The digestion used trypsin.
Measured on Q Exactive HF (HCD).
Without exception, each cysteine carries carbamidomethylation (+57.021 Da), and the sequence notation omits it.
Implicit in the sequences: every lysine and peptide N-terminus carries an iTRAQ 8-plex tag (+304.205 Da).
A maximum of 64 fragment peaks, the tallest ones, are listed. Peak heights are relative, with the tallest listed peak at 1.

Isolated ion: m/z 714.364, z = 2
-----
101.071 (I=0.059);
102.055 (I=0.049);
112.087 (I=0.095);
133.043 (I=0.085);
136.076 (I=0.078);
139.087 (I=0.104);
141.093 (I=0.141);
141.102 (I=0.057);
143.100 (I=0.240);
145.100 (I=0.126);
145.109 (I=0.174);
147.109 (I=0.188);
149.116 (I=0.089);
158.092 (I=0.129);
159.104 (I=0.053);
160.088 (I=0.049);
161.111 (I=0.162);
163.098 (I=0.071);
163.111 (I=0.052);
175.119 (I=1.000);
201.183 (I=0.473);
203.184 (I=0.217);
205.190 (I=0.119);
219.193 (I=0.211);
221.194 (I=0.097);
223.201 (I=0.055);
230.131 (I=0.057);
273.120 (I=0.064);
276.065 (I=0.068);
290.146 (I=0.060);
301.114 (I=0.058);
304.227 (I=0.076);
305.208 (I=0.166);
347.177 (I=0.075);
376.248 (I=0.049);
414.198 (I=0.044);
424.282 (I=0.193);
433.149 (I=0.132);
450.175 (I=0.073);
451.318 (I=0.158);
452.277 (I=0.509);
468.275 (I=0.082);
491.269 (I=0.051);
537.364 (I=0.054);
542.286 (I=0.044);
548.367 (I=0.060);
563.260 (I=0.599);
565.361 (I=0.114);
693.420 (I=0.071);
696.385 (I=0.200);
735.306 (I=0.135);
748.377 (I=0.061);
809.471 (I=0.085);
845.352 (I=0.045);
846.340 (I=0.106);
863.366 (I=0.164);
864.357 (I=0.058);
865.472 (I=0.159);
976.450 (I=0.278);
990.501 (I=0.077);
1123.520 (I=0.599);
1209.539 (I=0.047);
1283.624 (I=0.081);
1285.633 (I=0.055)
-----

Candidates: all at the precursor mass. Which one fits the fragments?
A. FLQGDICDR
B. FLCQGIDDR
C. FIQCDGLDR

Candidate A, FLQGDICDR.

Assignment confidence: 99%
Assignments: 175.119 y1, 290.146 y2, 450.175 y3, 563.260 y4, 735.306 y6, 863.366 y7, 976.450 y8, 452.277 b1, 565.361 b2, 693.420 b3, 865.472 b5, 158.092 y1-NH3, 273.120 y2-NH3, 433.149 y3-NH3, 845.352 y7-H2O, 846.340 y7-NH3, 424.282 a1, 537.364 a2, 276.065 internal CD, 301.114 internal QGD, 414.198 internal LQGD, 101.071 Imm-Q, 112.087 Imm-R-NH3, 133.043 Imm-C(cam)